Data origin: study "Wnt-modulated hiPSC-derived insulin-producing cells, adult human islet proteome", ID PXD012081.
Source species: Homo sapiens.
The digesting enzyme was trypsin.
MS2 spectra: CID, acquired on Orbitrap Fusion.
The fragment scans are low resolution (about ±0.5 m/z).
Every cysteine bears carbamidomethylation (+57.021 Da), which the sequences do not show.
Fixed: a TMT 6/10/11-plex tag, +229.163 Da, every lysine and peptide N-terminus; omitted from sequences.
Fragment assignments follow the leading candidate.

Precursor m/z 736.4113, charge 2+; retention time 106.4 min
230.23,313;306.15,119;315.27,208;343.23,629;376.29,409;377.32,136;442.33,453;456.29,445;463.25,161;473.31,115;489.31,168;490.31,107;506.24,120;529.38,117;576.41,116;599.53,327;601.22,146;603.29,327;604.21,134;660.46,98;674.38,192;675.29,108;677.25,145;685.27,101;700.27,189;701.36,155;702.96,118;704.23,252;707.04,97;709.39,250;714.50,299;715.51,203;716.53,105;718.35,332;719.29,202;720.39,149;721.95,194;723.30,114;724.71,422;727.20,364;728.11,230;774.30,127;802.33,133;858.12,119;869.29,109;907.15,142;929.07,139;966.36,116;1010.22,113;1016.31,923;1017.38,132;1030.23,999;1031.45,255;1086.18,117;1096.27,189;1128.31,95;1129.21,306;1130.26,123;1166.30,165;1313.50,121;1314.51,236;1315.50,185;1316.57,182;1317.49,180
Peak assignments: 306.15 -> y2+, 315.27 -> a1+, 343.23 -> b1+, 442.33 -> b2+, 506.24 -> y4+, 709.39 -> b5+, 727.20 -> parent-H2O++, 966.36 -> b7+, 1030.23 -> y9+, 1129.21 -> y10+, 1130.26 -> y10+ iso1
Candidates, best first: {"LVPGLQEAEMR": "95%"}
Formula: C61[13C]4H111N16[15N]O19S
Error: +0.9 ppm
Matched intensity: 26%
Cleavages seen: 5 of 10
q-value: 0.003
From protein: Polycomb group RING finger protein 3 (PCGF3, Q3KNV8)
Position in protein: 81-91
Organism: Homo sapiens
Neutral mass: 1470.808 Da
Residues the ladder does not order: P3-L5, Q6-E7, A8-E9, M10-R11